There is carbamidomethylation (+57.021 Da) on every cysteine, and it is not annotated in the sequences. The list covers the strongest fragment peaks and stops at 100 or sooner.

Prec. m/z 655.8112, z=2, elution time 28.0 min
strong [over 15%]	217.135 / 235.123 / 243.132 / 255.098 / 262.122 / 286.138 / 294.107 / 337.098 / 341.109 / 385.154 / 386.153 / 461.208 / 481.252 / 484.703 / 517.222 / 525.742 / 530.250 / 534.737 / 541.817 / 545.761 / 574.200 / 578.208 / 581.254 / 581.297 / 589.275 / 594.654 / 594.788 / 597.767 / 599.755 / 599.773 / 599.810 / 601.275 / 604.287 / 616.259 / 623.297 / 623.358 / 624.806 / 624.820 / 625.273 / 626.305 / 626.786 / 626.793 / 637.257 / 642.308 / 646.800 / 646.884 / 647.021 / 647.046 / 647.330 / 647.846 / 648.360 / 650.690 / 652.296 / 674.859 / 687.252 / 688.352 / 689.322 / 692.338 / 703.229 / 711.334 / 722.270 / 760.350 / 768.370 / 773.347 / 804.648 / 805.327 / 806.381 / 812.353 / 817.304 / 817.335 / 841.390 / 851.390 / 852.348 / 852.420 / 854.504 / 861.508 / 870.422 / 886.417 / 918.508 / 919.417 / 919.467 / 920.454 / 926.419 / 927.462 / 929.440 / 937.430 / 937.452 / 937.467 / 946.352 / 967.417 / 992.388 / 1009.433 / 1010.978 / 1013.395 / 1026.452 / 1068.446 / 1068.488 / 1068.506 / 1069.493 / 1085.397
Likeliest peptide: IEMSGTDTEISK 90%
Bonds covered: 4 of 11
Protein match: Uncharacterized protein (NEF87_000225, A0ABY6HKM1)
Location: 126-137
Species: Candidatus Lokiarchaeum
Measured neutral mass: 1309.608 Da
Fragment matches: [(1069.493, "y10 iso1"), (646.800, "precursor-H2O++"), (1068.488, "y10"), (461.208, "b4"), (525.742, "y10-H2O++"), (601.275, "b6-H2O"), (243.132, "b2"), (692.338, "y6"), (937.452, "y9"), (817.335, "b8-H2O")]

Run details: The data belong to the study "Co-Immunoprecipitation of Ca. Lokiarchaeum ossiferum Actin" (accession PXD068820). Organism of origin: Candidatus Lokiarchaeum ossiferum. Sample conditions: material: formaldehyde-crosslinked cell lysate; treatment: anti-Lokiactin antibody pull-down; extract: immunoprecipitation, on-bead digest. Protein digestion was performed with trypsin. The experiment used timsTOF HT as its mass spectrometer.